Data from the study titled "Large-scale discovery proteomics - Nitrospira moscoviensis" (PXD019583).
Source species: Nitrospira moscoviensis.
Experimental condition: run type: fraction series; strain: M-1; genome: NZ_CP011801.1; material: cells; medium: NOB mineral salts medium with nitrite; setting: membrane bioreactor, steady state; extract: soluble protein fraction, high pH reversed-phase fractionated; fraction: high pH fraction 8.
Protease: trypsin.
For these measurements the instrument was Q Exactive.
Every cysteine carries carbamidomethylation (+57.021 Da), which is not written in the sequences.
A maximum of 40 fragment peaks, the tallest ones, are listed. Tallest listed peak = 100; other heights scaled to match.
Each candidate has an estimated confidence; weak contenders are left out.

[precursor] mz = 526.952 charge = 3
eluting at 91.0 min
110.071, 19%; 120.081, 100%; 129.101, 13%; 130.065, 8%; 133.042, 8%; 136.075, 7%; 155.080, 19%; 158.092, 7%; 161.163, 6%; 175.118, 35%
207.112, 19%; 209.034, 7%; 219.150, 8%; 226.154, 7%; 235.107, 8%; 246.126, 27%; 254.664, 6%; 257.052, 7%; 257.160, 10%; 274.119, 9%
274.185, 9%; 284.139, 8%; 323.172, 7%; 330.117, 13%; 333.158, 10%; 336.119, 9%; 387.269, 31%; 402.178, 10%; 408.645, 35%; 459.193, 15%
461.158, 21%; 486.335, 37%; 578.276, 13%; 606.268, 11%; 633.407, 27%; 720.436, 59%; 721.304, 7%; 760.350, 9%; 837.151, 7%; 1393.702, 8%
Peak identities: y1 +R = 175.118; y2 +V = 274.185; y3 +L = 387.269; y4 +V = 486.335; y5 +F = 633.407; y6 +S = 720.436; b2 +CI = 274.119; b3 +Q = 402.178; b4 +G = 459.193; b5 +F = 606.268; b7 +PG = 760.350; y1-NH3 = 158.092; y2-NH3 = 257.160; a1 = 133.042; a2 = 246.126; a5 = 578.276; int(PG) = 155.080; int(SF-CO) = 207.112; int(SF) = 235.107; F immonium = 120.081
Top candidate: CIQGFPGVSFVLVR (very high, 99%)
Mods: only the fixed ones
Molecular formula: C73H115N19O18S
Calculated mass: 1577.8388 Da
Matched intensity: 68%
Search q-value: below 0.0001
Taxon: Nitrospira moscoviensis
Observed mass: 1577.834 Da